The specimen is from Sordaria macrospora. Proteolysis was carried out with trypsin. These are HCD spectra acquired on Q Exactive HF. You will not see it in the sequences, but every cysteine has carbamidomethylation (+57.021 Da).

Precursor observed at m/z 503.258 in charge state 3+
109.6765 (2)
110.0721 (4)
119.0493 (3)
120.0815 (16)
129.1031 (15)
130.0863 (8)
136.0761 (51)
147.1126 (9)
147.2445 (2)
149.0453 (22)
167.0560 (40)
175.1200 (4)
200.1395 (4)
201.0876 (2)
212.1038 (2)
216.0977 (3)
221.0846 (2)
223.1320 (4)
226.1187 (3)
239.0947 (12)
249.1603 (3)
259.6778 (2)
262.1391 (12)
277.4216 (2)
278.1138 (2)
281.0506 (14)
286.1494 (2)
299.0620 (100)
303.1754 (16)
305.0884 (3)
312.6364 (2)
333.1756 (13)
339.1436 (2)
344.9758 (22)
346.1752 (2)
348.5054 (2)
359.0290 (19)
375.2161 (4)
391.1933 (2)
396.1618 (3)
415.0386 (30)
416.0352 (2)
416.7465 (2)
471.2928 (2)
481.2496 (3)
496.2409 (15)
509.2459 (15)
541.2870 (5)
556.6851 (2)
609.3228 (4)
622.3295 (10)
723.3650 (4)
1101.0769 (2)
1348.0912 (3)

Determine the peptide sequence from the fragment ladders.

Since the precursor at m/z 503.258 has charge 3+, its neutral mass is 1506.752 Da.

Reading from the C-terminal end, the y series starts at water plus a proton (19.018):
y1 147.1126: +128.0948 = K
y2 262.1391: +115.0265 = D
y3 333.1756: +71.0365 = A
y4 496.2409: +163.0653 = Y
y5 609.3228: +113.0819 = L/I
y6 723.3650: +114.0422 = N
Delta mass, final y ion to intact peptide (MH+): 784.39 = a stretch of undetermined residues

b series (read from the N-terminus; start 1.007, a proton):
b? 339.1436: +338.1363 = a stretch of undetermined residues
b? 396.1618: +57.0182 = G
b? 509.2459: +113.0841 = L/I
b? 622.3295: +113.0836 = L/I

Joining the ladders at b 622.3295 and y 723.3650: 163.07 = Y

Sequence with mass gaps: (338.1363 Da)GLLYNLYADK. L stands for leucine or isoleucine, which have the same mass.

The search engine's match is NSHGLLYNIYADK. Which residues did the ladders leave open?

NSH weighs 338.134, for the gap of 338.1363.
Total: 1506.747 Da calculated, 1506.752 Da from the precursor.

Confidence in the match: secure
Marked peaks:
imm H: 110.0721
y1-H2O: 129.1031
y1-NH3: 130.0863
imm Y: 136.0761
y1: 147.1126
y2: 262.1391
y3: 333.1756
b3: 339.1436
b4: 396.1618
a5: 481.2496
y4: 496.2409
b5: 509.2459
y5: 609.3228
b6: 622.3295
y6: 723.3650